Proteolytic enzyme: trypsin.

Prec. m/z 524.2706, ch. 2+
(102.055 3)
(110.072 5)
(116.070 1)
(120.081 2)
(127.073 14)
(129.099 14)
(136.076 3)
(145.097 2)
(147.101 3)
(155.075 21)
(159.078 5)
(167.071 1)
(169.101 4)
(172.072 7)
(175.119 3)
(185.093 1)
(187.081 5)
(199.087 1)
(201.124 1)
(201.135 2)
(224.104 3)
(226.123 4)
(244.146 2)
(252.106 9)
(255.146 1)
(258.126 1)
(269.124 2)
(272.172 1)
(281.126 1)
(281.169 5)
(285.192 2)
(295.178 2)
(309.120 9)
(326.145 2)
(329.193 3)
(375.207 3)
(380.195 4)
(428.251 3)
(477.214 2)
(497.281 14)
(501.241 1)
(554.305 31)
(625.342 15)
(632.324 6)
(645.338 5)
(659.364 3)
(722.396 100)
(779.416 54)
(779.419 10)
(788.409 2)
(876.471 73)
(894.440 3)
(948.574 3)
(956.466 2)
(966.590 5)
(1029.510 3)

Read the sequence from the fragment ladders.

Neutral precursor mass: 1046.527 Da, from m/z 524.2706 at charge 2+.

Start at 19.018 (water plus a proton) and follow the y series from the C-terminus:
y1 175.119: +156.101 = R
y2 272.172: +97.053 = P
y3 329.193: +57.021 = G
y5 497.281: +168.088 = a gap that could be A + P
y6 554.305: +57.024 = G
y7 625.342: +71.037 = A
y8 722.396: +97.054 = P
y9 779.416: +57.020 = G
y10 876.471: +97.055 = P
Last y ion to whole peptide (MH+): 171.06 = a gap that could be G + N

b series, N-terminal residue first, counted from a proton (1.007):
b2 172.072: +171.065 = a gap that could be G + N
b3 269.124: +97.052 = P
b4 326.145: +57.021 = G

That gives (171.065 Da)PGPAG(168.088 Da)GPR; these steps do not settle the rest.

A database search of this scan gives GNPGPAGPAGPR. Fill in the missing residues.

The gap of 171.065 is GN, calculated 171.064.
The gap of 168.088 is PA, calculated 168.090.
Total: 1046.526 Da calculated, 1046.527 Da from the precursor.

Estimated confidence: confident, 99%
Fragment matches: y1 (175.119), y2 (272.172), y3 (329.193), y5 (497.281), y6 (554.305), y7 (625.342), y8 (722.396), y9 (779.416), y10 (876.471), b2 (172.072), b3 (269.124), b4 (326.145), y2-NH3 (255.146), b4-NH3 (309.120), b6-NH3 (477.214), int(PGPAG) (380.195)